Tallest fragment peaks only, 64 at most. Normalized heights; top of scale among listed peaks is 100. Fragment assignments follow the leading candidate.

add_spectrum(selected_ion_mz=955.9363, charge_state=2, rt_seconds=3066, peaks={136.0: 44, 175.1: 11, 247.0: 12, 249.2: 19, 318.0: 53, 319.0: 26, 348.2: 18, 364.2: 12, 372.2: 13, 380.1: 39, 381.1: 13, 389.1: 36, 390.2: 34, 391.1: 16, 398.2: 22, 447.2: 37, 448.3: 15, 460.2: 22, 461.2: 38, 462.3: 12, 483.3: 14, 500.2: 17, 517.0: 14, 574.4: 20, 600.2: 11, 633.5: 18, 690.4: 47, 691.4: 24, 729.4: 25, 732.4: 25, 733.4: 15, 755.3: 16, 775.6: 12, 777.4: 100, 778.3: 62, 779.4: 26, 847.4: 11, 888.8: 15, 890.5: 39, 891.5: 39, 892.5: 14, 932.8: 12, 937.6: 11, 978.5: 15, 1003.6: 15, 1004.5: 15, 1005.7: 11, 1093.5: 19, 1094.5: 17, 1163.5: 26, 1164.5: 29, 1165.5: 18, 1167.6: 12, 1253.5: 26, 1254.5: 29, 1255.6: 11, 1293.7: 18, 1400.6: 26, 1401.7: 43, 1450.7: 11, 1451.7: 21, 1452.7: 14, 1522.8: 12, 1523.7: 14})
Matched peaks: 348.2 y3 +NSK, 461.2 y4 +L, 574.4 y5 +L, 732.4 y7 +GT, 847.4 y8 +D, 978.5 y9 +M, 1093.5 y10 +D, 1253.5 y11 +C[Carbamidomethyl], 1400.6 y12 +F, 398.2 b3 +FSY, 1450.7 b12, 380.1 b3-H2O, 483.3 a4, 136.0 imm. Y, 381.1 b3-H2O 13C, 462.3 y4 13C, 733.4 y7 13C
Proposed peptide: FSYIFC[Carbamidomethyl]DMDGTLLNSK
Chance of being right: 0.99
Next best: none
Modifications: carbamidomethylation on C6; Elemental formula: C85H127N19O27S2; Calculated monoisotopic mass: 1909.8590 Da; Precursor error: -0.5 ppm; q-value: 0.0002; Observed mass: 1909.858 Da; Order taken from the database: F1-Y3, G10-T11, N14-K16

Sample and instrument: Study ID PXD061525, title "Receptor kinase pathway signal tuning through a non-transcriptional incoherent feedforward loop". Derived from Arabidopsis thaliana. The proteins underwent trypsin digestion. Tandem mass spectra were obtained on Orbitrap Fusion. Low-resolution MS/MS; allow 0.5 m/z on fragment masses.